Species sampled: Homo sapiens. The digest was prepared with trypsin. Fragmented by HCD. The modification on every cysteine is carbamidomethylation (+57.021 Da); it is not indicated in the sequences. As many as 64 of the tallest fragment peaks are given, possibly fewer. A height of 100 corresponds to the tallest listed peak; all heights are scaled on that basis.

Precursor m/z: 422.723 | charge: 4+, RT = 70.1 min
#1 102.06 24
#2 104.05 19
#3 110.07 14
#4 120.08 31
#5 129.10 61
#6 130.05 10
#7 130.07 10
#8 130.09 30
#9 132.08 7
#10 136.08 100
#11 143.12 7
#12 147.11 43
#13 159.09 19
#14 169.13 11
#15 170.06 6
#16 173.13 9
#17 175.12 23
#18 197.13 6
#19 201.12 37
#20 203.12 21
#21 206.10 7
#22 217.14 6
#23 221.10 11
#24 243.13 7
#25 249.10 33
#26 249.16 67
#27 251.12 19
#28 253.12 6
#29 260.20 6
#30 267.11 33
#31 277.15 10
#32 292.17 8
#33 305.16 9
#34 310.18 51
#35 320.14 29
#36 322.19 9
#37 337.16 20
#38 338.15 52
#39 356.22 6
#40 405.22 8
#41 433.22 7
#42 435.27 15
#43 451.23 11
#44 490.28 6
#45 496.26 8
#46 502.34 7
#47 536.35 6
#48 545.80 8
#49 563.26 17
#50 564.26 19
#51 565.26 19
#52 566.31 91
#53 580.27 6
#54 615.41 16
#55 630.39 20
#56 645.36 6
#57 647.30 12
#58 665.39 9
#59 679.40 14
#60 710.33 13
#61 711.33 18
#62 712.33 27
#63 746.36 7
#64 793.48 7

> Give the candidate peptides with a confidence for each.
EHAIEEWKELIYK, probability 0.99

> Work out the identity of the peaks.
136.08 Y immonium, 129.10 y1-H2O, 338.15 b3, 310.18 y2, 147.11 y1, 249.10 b2-H2O, 267.11 b2, 130.09 y1-NH3, 320.14 b3-H2O, 102.06 a1, 159.09 W immonium, 110.07 H immonium, 451.23 b4, 665.39 y5, 322.19 HAI internal, 545.80 y8-H2O^2+, 292.17 y2-H2O, 793.48 y6, 433.22 b4-H2O, 490.28 y7^2+, 580.27 b5, 536.35 y4, 356.22 ELI internal

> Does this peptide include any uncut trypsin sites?
missed=1; after K8.

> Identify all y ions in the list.
y1, y2, y4, y5, y6 and y7.

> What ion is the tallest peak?
The ion observed at m/z 136.08 is Y immonium. It represents the immonium ion of tyrosine.

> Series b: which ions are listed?
b2, b3, b4 and b5.